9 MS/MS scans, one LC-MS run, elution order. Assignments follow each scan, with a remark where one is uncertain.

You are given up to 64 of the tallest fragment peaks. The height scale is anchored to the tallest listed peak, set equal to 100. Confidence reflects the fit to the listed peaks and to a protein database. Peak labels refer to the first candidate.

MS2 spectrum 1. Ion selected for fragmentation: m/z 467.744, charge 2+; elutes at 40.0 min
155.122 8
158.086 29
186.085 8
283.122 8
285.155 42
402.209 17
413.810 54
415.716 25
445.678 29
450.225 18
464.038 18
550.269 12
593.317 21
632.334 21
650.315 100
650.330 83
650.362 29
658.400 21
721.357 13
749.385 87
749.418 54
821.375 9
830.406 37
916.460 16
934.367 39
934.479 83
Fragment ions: nothing assigned
Top hit: not identified

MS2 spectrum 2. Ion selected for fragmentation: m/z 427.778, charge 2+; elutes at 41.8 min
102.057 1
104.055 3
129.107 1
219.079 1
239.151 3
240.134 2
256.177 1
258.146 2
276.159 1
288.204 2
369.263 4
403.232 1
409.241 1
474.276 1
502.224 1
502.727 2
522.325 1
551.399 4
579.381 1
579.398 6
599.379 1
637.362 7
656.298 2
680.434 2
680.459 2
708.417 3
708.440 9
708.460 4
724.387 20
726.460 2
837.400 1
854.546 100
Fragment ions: y2 at 276.159, y5 at 599.379, b2 at 256.177, b3 at 369.263, b5 at 579.398, b6 at 708.440, y2-H2O at 258.146, b2-NH3 at 239.151, precursor at 854.546, immonium E at 102.057
Top hit: VRLPIEK (0.65) or something unlisted (0.35)

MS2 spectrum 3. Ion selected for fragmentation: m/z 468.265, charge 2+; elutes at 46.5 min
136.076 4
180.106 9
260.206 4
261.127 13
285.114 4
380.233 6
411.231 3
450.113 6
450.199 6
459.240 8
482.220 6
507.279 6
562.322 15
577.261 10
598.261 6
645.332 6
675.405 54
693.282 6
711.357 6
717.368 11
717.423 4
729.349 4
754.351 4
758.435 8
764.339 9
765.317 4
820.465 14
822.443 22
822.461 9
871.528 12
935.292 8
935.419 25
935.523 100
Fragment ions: y5 at 562.322, y6 at 675.405, y7 at 822.443, b2 at 261.127, y7-CH4SO at 758.435, precursor at 935.523
Top hit: IM(+15.99)LTNSIK (0.70) or something unlisted (0.30)

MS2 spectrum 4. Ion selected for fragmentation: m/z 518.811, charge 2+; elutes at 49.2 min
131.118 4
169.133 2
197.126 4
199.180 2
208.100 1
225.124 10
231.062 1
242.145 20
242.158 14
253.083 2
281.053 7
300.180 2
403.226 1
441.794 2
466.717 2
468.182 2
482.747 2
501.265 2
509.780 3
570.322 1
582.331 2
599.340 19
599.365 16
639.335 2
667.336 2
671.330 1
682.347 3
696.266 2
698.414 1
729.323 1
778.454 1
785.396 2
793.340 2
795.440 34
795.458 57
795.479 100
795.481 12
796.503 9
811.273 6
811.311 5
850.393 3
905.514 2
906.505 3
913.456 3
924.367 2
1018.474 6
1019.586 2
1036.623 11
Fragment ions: y5 at 639.335, y6 at 795.440
Top hit: KLRISEYK (0.35) or something unlisted (0.65)

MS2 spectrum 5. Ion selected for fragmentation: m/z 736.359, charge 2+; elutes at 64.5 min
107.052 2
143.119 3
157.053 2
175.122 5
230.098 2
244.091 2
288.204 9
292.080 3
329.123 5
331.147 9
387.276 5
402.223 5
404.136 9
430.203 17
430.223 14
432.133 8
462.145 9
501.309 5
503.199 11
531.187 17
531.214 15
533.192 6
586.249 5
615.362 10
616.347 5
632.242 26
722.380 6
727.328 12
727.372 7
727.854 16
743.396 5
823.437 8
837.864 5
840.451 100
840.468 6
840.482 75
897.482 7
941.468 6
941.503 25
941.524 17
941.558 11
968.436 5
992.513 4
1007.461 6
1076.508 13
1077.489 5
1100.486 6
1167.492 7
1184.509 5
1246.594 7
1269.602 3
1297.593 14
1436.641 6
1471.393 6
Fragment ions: nothing assigned
Top hit: not identified

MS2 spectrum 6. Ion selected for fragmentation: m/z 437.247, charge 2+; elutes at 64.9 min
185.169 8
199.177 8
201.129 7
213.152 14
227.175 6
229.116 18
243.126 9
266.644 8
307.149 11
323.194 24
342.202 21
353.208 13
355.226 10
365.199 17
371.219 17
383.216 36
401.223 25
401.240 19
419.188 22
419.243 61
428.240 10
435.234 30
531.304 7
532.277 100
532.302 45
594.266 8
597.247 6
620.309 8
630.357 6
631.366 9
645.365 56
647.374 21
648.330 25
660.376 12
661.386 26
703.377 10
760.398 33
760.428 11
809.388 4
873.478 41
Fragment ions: y3 at 435.234, y4 at 532.277, y4²⁺ at 266.644, y5 at 645.365, y5²⁺ at 323.194, y6 at 760.398, b2 at 229.116, b3 at 342.202, precursor-H2O²⁺ at 428.240, precursor at 873.478
Top hit: LDLPPYR (0.60) or something unlisted (0.40)

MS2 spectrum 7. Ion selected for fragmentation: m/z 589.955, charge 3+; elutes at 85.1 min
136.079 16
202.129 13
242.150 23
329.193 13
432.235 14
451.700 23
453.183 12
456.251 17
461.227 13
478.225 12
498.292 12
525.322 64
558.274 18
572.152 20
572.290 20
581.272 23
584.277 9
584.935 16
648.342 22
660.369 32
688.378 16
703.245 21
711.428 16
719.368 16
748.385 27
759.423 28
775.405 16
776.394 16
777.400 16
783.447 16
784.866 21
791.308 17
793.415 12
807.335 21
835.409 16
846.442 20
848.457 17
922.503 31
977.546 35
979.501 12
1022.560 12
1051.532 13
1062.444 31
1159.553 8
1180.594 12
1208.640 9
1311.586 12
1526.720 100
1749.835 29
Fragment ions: y5 at 660.369, y7 at 922.503, y9 at 1180.594, y12 at 1526.720, b2 at 242.150, precursor-NH3³⁺ at 584.277
Top hit: LQSQMEEYVEDLKR (0.80) or something unlisted (0.20)

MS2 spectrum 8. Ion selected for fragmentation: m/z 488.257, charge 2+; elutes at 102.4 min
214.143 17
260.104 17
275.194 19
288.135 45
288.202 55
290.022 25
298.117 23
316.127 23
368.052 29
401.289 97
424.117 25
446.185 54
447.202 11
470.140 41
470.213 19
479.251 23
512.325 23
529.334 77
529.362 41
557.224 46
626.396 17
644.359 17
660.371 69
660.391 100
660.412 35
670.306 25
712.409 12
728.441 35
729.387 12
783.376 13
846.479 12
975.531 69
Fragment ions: y2 at 288.202, y3 at 401.289, y5 at 660.391, y6 at 846.479, b2 at 316.127, y4-NH3 at 512.325, b2-H2O at 298.117, b4-H2O at 557.224, b5-H2O at 670.306, b6-H2O at 783.376, a2 at 288.135, precursor-H2O²⁺ at 479.251, int WMQ at 446.185
Top hit: EWMQLLR (0.75) or something unlisted (0.25)

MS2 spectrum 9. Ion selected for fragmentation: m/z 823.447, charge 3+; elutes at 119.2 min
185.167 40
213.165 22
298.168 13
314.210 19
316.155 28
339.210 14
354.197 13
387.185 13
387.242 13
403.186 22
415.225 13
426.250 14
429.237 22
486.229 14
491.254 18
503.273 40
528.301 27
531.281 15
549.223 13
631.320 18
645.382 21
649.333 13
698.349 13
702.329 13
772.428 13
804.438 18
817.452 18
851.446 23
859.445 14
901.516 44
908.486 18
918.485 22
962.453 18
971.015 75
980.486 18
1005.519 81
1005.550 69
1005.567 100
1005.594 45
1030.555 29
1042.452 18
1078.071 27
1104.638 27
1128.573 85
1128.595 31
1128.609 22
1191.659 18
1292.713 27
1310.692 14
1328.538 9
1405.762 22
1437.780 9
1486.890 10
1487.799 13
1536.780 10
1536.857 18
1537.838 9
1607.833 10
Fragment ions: nothing assigned
Top hit: unidentified

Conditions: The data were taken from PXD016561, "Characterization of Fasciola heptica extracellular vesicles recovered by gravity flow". Source organism: Fasciola hepatica. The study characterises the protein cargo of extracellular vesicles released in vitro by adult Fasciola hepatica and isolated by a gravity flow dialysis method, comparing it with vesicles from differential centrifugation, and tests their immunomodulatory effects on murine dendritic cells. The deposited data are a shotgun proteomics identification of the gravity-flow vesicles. Extracellular vesicles from 5 h adult worm excretory-secretory culture, concentrated by gravity flow dialysis (1000 kDa) and 0.2 µm filtered; in-solution trypsin digestion, C18 stage tip, nanoLC-ESI-MS/MS on Orbitrap Fusion, Mascot/Scaffold search. Conditions of this sample: material: extracellular vesicles from excretory-secretory products; time: adult stage, 5 h culture; extract: gravity flow dialysis isolation. Protein cleavage by trypsin.